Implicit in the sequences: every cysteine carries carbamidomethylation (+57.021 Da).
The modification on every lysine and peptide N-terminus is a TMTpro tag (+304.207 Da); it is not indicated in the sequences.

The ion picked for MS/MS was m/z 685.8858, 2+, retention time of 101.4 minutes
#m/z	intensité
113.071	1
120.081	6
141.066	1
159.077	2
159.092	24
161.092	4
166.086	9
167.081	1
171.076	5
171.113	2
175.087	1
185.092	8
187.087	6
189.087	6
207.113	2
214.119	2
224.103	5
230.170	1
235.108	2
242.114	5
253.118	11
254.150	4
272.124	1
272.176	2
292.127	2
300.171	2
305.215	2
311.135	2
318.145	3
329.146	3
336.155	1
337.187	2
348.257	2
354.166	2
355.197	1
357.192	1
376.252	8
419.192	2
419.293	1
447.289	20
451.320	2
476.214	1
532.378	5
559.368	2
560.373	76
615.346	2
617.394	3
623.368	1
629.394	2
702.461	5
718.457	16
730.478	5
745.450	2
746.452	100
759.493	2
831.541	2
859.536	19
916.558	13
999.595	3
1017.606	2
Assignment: AALWIGTTSF
Estimated probability: 99%
Theoretical neutral mass: 1369.7566 Da
Error: +0.3 ppm
Matched intensity: 82%
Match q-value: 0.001
Precursor neutral mass: 1369.757 Da
Residues whose order the peaks leave open: none
Ion assignments:
m/z 120.081: imm. F
m/z 141.066: internal-GT-H2O
m/z 159.077: internal-GT
m/z 159.092: imm. W
m/z 161.092: internal-TS-CO
m/z 166.086: y1
m/z 171.076: internal-TS-H2O
m/z 171.113: internal-IG
m/z 189.087: internal-TS
m/z 235.108: y2-H2O
m/z 253.118: y2
m/z 272.176: internal-LW-CO
m/z 300.171: internal-LW
m/z 305.215: tag ion
m/z 336.155: y3-H2O
m/z 348.257: a1
m/z 354.166: y3
m/z 357.192: internal-WIG
m/z 376.252: b1
m/z 419.293: a2
m/z 447.289: b2
m/z 532.378: a3
m/z 560.373: b3
m/z 718.457: a4
m/z 746.452: b4
m/z 831.541: a5
m/z 859.536: b5
m/z 916.558: b6
m/z 999.595: b7-H2O
m/z 1017.606: b7

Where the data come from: The sample comes from Rattus norvegicus. Sample conditions: material: hippocampus; time: aged (70 weeks old at start); tmt mix: ethanol gavage and water gavage rats; fraction: 5. Protease for the digest: trypsin. These spectra were measured on Q Exactive HF.